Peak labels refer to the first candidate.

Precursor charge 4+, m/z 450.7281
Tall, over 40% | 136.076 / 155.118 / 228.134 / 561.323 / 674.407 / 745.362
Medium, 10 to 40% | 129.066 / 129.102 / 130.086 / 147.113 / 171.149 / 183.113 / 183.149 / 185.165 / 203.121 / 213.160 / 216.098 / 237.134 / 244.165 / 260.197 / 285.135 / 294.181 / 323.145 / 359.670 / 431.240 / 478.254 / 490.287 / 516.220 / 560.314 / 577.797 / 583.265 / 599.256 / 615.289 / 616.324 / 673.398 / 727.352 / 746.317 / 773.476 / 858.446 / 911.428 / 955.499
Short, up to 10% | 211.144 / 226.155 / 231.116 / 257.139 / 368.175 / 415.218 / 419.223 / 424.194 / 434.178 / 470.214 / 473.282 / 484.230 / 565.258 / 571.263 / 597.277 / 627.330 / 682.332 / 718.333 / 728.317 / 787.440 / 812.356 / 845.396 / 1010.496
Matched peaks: 129.102 = y1-H2O, 130.086 = y1-NH3, 136.076 = imm. Y, 147.113 = y1, 203.121 = a2, 231.116 = b2, 294.181 = y2, 323.145 = int. GQH, 368.175 = int. MVH, 431.240 = y3, 470.214 = int. GQHF, 478.254 = y8(2+), 516.220 = int. HTNY, 616.324 = y5, 682.332 = b6, 727.352 = y6-H2O, 745.362 = y6, 845.396 = b7, 858.446 = y7, 955.499 = y8
Best hit: VMVHTNYPLEGQHFK
Probability correct: 0.99
PTMs: none; Chemical formula: C82H122N22O22S; Theoretical neutral mass: 1798.8825 Da; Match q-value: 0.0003; Organism: Dicentrarchus labrax; Order taken from the database: V1-M2, V3-N6, G11-Q12

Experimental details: The sample analysed here came from Dicentrarchus labrax. Sample conditions: material: liver; time: 85 days of feeding. Enzyme used for proteolysis: trypsin. The mass spectrometer was Q Exactive.